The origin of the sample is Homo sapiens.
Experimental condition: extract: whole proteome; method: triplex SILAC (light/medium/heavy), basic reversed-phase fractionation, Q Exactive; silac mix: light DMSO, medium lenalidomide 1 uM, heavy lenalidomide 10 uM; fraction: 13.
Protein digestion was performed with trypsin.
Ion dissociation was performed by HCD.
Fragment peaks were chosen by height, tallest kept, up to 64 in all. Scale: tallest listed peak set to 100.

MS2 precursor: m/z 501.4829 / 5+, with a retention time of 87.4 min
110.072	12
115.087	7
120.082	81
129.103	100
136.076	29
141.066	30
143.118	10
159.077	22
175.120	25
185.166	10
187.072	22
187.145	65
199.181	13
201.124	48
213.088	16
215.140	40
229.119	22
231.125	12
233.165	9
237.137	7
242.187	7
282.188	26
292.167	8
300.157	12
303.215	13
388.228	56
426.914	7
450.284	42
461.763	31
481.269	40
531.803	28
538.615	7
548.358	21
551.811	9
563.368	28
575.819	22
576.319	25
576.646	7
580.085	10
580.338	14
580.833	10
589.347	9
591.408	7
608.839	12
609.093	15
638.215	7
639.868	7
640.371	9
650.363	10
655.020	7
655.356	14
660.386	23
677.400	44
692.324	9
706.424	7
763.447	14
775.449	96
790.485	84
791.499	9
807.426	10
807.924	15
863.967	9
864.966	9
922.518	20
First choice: ADILKHVIGDYKDIFPDLFKR
Confidence: firm, 99%
Modified residues: none
Formula: C118H183N29O31
Monoisotopic mass: 2502.3635 Da
Precursor mass error: +5.8 ppm
Intensity explained: 59%
Cleavages seen: 14 of 20
Source protein: Non-structural maintenance of chromosomes element 3 homolog (NSMCE3, Q96MG7)
Residues: 109-129
Organism: Homo sapiens
Neutral mass: 2502.378 Da
Ion assignments:
| m/z | ion |
|---|---|
| 175.120 | y1 |
| 303.215 | y2 |
| 450.284 | y3 |
| 563.368 | y4 |
| 282.188 | y4 2+ |
| 775.449 | y6 |
| 388.228 | y6 2+ |
| 922.518 | y7 |
| 461.763 | y7 2+ |
| 575.819 | y9 2+ |
| 639.868 | y10 2+ |
| 426.914 | y10 3+ |
| 481.269 | y11 3+ |
| 807.426 | y13 2+ |
| 538.615 | y13 3+ |
| 863.967 | y14 2+ |
| 655.020 | y16 3+ |
| 187.072 | b2 |
| 300.157 | b3 |
| 531.803 | b10 2+ |
| 864.966 | b15 2+ |
| 660.386 | b6-H2O |
| 159.077 | a2 |
| 201.124 | DI-CO internal |
| 213.088 | PD internal |
| 229.119 | DI internal |
| 237.137 | HV internal |
| 242.187 | LK internal |
| 292.167 | YK internal |
| 110.072 | immonium H |
| 120.082 | immonium F |
| 136.076 | immonium Y |
| 576.319 | y9 2+ iso1 |
| 640.371 | y10 2+ iso1 |
| 655.356 | y16 3+ iso1 |
| 807.924 | y13 2+ iso1 |